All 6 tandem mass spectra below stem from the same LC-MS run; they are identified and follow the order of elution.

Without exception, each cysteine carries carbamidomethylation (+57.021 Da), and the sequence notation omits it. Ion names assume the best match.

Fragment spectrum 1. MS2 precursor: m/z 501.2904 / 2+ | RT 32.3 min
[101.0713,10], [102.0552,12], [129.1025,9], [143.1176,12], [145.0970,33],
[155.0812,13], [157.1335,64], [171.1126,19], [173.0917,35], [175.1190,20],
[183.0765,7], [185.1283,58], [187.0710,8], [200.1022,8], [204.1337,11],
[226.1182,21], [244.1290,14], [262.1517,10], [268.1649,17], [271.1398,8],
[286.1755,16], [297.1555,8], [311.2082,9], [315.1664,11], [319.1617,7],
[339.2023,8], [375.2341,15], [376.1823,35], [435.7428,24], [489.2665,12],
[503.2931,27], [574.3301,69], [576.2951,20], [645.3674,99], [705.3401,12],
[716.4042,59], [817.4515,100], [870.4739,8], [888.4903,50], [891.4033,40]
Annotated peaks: [(175.1190, "y1"), (262.1517, "y2"), (375.2341, "y3"), (503.2931, "y4"), (574.3301, "y5"), (645.3674, "y6"), (716.4042, "y7"), (817.4515, "y8"), (888.4903, "y9"), (185.1283, "b2"), (286.1755, "b3"), (870.4739, "y9-18"), (435.7428, "y9-18^2"), (268.1649, "b3-18"), (339.2023, "b4-18"), (157.1335, "a2"), (145.0970, "internal AT-28"), (155.0812, "internal AT-18"), (173.0917, "internal AT"), (200.1022, "internal AQ"), (226.1182, "internal ATA-18"), (244.1290, "internal ATA"), (271.1398, "internal AAQ"), (315.1664, "internal ATAA"), (101.0713, "Imm-Q")]
ID: IATAAAQLSR [0.99]
Modified residues: none
Molecular formula: C42H76N14O14
Mass error: -0.3 ppm
Observed mass: 1000.566 Da

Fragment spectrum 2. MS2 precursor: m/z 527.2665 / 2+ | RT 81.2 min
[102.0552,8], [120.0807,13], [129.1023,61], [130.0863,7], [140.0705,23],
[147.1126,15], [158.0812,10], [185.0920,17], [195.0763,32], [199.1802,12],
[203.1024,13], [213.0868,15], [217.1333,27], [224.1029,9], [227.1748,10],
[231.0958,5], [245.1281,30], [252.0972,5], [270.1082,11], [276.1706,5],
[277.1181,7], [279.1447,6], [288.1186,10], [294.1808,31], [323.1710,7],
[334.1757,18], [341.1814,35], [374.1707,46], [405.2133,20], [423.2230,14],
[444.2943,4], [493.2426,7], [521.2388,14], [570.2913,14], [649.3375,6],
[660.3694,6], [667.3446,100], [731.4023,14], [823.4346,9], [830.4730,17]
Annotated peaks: [(147.1126, "y1"), (294.1808, "y2"), (423.2230, "y3"), (570.2913, "y4"), (667.3446, "y5"), (334.1757, "y5^2"), (823.4346, "y7"), (231.0958, "b2"), (288.1186, "b3"), (129.1023, "y1-18"), (130.0863, "y1-17"), (276.1706, "y2-18"), (405.2133, "y3-18"), (649.3375, "y5-18"), (213.0868, "b2-18"), (270.1082, "b3-18"), (102.0552, "a1"), (203.1024, "a2"), (217.1333, "internal PF-28"), (245.1281, "internal PF"), (277.1181, "internal FE"), (374.1707, "internal PFE"), (521.2388, "internal PFEF"), (120.0807, "Imm-F")]
ID: ETGVPFEFK [0.99]
Modified residues: none
Molecular formula: C50H72N10O15
Mass error: +0.6 ppm
Observed mass: 1052.518 Da

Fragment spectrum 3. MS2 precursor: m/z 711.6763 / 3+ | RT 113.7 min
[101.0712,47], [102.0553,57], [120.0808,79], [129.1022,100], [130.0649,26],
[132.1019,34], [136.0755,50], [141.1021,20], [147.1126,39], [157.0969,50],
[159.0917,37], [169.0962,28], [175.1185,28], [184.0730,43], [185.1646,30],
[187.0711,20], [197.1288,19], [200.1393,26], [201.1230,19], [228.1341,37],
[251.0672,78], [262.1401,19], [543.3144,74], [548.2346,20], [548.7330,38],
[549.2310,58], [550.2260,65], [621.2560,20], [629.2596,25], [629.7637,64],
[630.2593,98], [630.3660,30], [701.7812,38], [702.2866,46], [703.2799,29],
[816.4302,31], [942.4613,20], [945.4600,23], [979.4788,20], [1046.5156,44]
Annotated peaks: [(147.1126, "y1"), (262.1401, "y2"), (543.3144, "y5"), (816.4302, "y7"), (945.4600, "y8"), (1046.5156, "y9"), (157.0969, "b2"), (129.1022, "a2"), (102.0553, "Imm-E"), (159.0917, "Imm-W")]
ID: GVEGIVNGM(ox)DVTEWSPALDK [0.90]
Modified residues: oxidation on M9
Molecular formula: C92H145N23O33S
Mass error: -1.2 ppm
Observed mass: 2132.007 Da

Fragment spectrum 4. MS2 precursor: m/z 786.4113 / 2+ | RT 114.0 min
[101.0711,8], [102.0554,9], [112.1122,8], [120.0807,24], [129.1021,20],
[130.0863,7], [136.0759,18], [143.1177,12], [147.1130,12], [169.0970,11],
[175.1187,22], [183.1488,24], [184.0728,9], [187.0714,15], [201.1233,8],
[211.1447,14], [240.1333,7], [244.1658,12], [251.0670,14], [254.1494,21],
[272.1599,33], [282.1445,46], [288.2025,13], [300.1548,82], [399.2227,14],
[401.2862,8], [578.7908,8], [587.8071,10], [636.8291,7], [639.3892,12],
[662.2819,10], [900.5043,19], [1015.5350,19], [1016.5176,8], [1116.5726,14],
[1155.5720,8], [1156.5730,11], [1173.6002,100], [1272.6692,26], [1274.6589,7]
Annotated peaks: [(175.1187, "y1"), (288.2025, "y2"), (401.2862, "y3"), (639.3892, "y5"), (900.5043, "y7"), (1015.5350, "y8"), (1116.5726, "y9"), (1173.6002, "y10"), (1272.6692, "y11"), (187.0714, "b2"), (300.1548, "b3"), (399.2227, "b4"), (1156.5730, "y10-17"), (578.7908, "y10-17^2"), (282.1445, "b3-18"), (272.1599, "a3"), (201.1233, "internal SL"), (120.0807, "Imm-F")]
ID: (ac)-GSLVGTDNFTHILR [0.99]
Modified residues: acetylation on the N-terminus
Molecular formula: C69H110N20O22
Mass error: -1.5 ppm
Observed mass: 1570.808 Da

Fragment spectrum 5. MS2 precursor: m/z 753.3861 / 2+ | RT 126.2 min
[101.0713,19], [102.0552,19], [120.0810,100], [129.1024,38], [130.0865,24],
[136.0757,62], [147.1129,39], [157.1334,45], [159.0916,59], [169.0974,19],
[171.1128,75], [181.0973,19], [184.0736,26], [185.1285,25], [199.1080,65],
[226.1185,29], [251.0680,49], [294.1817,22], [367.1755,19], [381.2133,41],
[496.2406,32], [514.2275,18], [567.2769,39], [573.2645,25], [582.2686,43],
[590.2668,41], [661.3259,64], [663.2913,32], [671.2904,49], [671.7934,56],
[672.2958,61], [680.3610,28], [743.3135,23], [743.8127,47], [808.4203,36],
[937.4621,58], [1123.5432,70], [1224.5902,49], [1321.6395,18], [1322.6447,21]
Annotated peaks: [(147.1129, "y1"), (294.1817, "y2"), (381.2133, "y3"), (496.2406, "y4"), (567.2769, "y5"), (680.3610, "y6"), (808.4203, "y7"), (937.4621, "y8"), (1123.5432, "y9"), (1224.5902, "y10"), (1321.6395, "y11"), (661.3259, "y11^2"), (185.1285, "b2"), (129.1024, "y1-18"), (130.0865, "y1-17"), (157.1334, "a2"), (169.0974, "internal AP"), (171.1128, "internal PT-28"), (181.0973, "internal PT-18"), (199.1080, "internal PT"), (514.2275, "internal PTWE"), (101.0713, "Imm-Q"), (102.0552, "Imm-E"), (120.0810, "Imm-F"), (159.0916, "Imm-W"), (1322.6447, "y11 M+1")]
ID: LAPTWEQLADSFK [0.99]
Modified residues: none
Molecular formula: C70H104N16O21
Mass error: +1.0 ppm
Observed mass: 1504.758 Da

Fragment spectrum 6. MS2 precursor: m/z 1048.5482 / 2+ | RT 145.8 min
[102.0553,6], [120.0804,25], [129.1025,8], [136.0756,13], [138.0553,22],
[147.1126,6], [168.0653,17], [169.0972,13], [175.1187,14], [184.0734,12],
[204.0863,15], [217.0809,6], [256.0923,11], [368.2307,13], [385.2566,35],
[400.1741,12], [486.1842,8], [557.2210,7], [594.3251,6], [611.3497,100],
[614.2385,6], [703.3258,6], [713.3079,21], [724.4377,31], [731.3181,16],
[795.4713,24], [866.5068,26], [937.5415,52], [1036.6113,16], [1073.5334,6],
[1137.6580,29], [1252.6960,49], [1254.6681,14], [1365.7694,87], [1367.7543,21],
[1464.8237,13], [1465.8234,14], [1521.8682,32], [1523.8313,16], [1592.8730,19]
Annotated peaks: [(175.1187, "y1"), (385.2566, "y3"), (611.3497, "y5"), (724.4377, "y6"), (795.4713, "y7"), (866.5068, "y8"), (937.5415, "y9"), (1036.6113, "y10"), (1137.6580, "y11"), (1252.6960, "y12"), (1365.7694, "y13"), (1464.8237, "y14"), (1521.8682, "y15"), (731.3181, "b8"), (368.2307, "y3-17"), (594.3251, "y5-17"), (256.0923, "b3-18"), (486.1842, "b5-18"), (557.2210, "b6-18"), (614.2385, "b7-18"), (713.3079, "b8-18"), (703.3258, "a8"), (217.0809, "internal TD"), (102.0553, "Imm-E"), (1465.8234, "y14 M+1")]
ID: GTDTEAGVLDTVAAAIPEPLR [0.99]
Modified residues: none
Molecular formula: C90H150N24O33
Mass error: +1.0 ppm
Observed mass: 2095.082 Da

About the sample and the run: Sample species: Chlorella vulgaris. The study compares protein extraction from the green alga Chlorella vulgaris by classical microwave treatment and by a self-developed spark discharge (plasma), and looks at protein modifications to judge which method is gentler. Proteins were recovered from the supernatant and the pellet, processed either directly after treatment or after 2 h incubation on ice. Conditions of this sample: material: whole cells; treatment: spark discharge; extract: pellet; time: directly processed. The proteins had been digested by trypsin. Instrument: Q Exactive; fragmentation: HCD.